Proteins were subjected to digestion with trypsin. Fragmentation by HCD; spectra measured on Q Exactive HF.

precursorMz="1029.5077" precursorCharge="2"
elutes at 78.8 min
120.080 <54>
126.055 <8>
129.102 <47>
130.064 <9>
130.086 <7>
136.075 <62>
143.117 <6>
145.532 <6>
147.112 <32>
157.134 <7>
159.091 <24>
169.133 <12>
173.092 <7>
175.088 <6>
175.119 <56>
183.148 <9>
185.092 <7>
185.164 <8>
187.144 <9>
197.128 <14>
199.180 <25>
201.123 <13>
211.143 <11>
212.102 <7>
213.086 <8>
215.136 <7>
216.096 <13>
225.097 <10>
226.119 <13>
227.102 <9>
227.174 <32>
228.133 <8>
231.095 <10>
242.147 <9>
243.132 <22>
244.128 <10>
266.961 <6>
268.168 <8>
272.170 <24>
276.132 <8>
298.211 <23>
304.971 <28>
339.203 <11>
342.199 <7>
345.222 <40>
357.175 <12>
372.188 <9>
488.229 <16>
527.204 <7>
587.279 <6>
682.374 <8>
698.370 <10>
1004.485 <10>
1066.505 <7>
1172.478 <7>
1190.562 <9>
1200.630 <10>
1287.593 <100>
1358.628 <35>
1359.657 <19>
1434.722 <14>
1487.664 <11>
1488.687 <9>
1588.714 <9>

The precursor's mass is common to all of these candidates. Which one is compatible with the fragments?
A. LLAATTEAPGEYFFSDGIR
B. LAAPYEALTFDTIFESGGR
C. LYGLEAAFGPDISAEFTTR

Which one? A, LLAATTEAPGEYFFSDGIR. b and y ions that find a matching peak: 9 for A, 1 for B and 1 for C.

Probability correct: 0.99
Peak assignments:
imm F	120.080
imm Y	136.075
internal-AT	173.092
y1	175.119
a2	199.180
internal-TE-H2O	213.086
internal-APG	226.119
b2	227.174
internal-TE	231.095
internal-AAT	244.128
b3	298.211
y3	345.222
b7-H2O	682.374
y8	1004.485
y11	1287.593
y12	1358.628
y13	1487.664
y14	1588.714